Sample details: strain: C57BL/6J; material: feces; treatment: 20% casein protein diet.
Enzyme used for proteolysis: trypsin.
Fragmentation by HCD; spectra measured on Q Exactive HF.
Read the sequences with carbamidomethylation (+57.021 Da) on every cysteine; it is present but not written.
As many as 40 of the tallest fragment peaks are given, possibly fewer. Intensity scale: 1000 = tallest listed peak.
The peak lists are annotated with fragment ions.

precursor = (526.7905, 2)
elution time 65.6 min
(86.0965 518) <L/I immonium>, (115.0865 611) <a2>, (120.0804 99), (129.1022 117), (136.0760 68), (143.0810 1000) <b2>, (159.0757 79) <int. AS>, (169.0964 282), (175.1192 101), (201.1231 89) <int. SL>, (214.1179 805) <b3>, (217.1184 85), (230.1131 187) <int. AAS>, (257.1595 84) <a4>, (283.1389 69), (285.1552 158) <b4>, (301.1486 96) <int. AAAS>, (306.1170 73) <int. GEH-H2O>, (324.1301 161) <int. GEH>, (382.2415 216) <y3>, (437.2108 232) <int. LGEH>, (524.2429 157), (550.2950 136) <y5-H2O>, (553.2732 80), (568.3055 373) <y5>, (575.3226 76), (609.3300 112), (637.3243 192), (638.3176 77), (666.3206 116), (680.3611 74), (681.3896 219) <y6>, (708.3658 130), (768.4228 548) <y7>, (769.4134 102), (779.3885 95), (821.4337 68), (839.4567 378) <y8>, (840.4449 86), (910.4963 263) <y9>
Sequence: AAAASLGEHIL 0.99
PTMs: none | Chemical formula: C46H77N13O15 | Monoisotopic mass: 1051.5662 Da | Bond coverage: 6 of 10 | Neutral mass: 1051.566 Da